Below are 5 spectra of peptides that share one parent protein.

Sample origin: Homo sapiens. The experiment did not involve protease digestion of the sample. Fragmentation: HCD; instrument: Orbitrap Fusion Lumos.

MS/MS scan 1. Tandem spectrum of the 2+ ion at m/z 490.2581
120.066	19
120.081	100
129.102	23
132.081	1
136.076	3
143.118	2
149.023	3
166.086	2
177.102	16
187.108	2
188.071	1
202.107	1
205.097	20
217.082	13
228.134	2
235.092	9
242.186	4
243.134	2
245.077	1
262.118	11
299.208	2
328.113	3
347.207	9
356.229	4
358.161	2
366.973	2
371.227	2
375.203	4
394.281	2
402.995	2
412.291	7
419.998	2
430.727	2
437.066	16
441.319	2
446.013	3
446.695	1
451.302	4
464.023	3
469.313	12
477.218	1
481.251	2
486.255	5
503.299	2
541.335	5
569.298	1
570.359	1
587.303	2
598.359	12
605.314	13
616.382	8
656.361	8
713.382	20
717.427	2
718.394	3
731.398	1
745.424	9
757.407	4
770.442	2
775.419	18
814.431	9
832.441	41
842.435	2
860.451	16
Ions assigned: 120.066 y1, 120.081 immonium F, 177.102 a2, 205.097 b2, 217.082 y2-H2O, 228.134 internal GGL, 235.092 y2, 242.186 internal LK, 243.134 internal LE, 245.077 internal ED, 262.118 b3, 299.208 internal GLK, 347.207 a4, 356.229 internal GGLK, 358.161 internal LED, 371.227 internal KLE, 375.203 b4, 412.291 internal GLKL, 430.727 b8^2, 477.218 y4, 481.251 precursor-H2O^2, 486.255 internal KLED, 503.299 b5, 587.303 y5-H2O, 605.314 y5, 616.382 b6, 717.427 a7, 718.394 y6, 745.424 b7, 757.407 y7-H2O, 775.419 y7, 814.431 y8-H2O, 832.441 y8, 842.435 b8-H2O, 860.451 b8
Sequences that fit:
1) FGGLKLEDT (0.99)

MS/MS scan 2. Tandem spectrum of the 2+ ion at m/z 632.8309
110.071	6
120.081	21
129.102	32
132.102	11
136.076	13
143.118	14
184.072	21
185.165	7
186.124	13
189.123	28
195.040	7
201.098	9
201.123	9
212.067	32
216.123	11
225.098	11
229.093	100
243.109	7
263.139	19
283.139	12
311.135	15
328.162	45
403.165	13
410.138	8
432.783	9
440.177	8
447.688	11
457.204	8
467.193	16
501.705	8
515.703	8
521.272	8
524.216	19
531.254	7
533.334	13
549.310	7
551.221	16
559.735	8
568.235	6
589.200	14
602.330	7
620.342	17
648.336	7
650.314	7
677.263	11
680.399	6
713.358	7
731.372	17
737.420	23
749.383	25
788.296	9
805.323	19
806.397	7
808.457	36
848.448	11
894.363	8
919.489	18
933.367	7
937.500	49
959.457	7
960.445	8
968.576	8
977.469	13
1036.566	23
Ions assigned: 132.102 y1, 136.076 immonium Y, 186.124 internal GK, 189.123 y2, 201.098 a2, 201.123 internal TV, 212.067 b2-NH3, 229.093 b2, 311.135 b3-NH3, 328.162 b3, 440.177 b4-NH3, 457.204 b4, 568.235 b6-NH3, 680.399 y6, 713.358 b7, 737.420 y7, 808.457 y8, 919.489 y9-H2O, 937.500 y9, 959.457 b9-H2O, 960.445 b9-NH3, 977.469 b9, 1036.566 y10
Sequences that fit:
1) NNVEAGKYTVGL (0.99)

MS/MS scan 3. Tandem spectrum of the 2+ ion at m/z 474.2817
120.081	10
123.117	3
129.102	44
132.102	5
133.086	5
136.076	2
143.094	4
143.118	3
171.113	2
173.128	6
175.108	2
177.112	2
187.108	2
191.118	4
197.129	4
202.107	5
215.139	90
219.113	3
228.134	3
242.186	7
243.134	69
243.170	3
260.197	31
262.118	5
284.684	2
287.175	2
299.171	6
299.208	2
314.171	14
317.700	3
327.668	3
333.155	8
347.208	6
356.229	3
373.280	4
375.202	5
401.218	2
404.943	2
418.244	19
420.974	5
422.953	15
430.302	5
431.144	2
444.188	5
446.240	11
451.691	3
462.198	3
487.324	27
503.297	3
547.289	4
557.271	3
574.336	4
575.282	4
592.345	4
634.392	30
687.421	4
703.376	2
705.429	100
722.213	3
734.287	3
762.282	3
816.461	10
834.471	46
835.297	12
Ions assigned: 120.081 immonium F, 132.102 y1, 143.118 internal GL-CO, 171.113 internal GL, 191.118 internal AF-CO, 215.139 a2, 219.113 internal AF, 228.134 internal GGL, 242.186 y2-H2O, 243.134 b2, 243.170 y2-NH3, 260.197 y2, 262.118 internal FGG, 299.208 internal GLK, 314.171 b3, 317.700 y6^2, 333.155 internal AFGG, 356.229 internal GGLK, 373.280 y3, 375.202 internal FGGL, 430.302 y4, 487.324 y5, 547.289 a6, 557.271 b6-H2O, 575.282 b6, 634.392 y6, 705.429 y7, 816.461 b8, 834.471 y8
Sequences that fit:
1) LEAFGGLKL (0.99)

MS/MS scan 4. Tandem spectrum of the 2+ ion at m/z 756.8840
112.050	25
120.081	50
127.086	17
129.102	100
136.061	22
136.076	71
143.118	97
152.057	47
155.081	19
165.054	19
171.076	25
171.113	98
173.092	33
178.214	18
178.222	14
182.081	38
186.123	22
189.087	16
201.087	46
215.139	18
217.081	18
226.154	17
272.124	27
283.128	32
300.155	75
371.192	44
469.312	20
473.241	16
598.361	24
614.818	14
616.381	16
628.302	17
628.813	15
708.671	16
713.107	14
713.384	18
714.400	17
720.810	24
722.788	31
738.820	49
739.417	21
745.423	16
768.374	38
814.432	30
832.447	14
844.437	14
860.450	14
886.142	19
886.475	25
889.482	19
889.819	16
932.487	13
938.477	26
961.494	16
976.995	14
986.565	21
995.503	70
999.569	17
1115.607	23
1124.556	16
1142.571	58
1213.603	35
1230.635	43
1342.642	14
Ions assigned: 120.081 immonium F, 136.076 immonium Y, 143.118 a2, 171.113 b2, 173.092 internal EA-CO, 182.081 y1, 189.087 internal DT-CO, 201.087 internal EA, 217.081 internal DT, 283.128 y2, 300.155 b3, 371.192 b4, 768.374 y6, 938.477 y8, 986.565 b10, 995.503 y9, 1115.607 b11, 1124.556 y10-H2O, 1142.571 y10, 1213.603 y11, 1230.635 b12, 1342.642 y12
Sequences that fit:
1) GLEAFGGLKLEDTY (0.99)

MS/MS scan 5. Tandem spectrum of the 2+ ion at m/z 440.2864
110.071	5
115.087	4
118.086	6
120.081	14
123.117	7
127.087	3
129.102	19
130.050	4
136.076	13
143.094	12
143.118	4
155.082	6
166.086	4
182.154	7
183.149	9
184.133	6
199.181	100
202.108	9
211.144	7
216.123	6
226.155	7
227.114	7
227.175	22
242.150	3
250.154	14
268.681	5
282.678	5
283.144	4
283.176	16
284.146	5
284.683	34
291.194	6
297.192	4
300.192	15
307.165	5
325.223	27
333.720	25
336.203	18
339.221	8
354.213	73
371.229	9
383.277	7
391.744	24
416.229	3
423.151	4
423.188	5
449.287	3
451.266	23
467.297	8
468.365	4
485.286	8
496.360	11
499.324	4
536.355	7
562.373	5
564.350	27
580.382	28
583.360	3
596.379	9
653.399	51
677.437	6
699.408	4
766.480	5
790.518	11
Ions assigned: 199.181 a2, 227.175 b2, 283.176 internal GPK, 297.192 internal PKA, 300.192 y3, 339.221 b7^2, 354.213 internal GPKA, 371.229 y4, 499.324 y5, 562.373 b6-H2O, 580.382 b6, 596.379 y6, 653.399 y7, 677.437 b7, 766.480 y8, 790.518 b8
Sequences that fit:
1) LIGPKAPLA (0.99)

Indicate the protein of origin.
Hydroxymethylglutaryl-CoA synthase, mitochondrial (HMGCS2, P54868).

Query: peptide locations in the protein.
NNVEAGKYTVGL (77-88), LIGPKAPLA (217-225), GLEAFGGLKLEDTY (334-347), LEAFGGLKL (335-343), FGGLKLEDT (338-346).

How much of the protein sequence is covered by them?
They cover 35 of 508 residues (7%).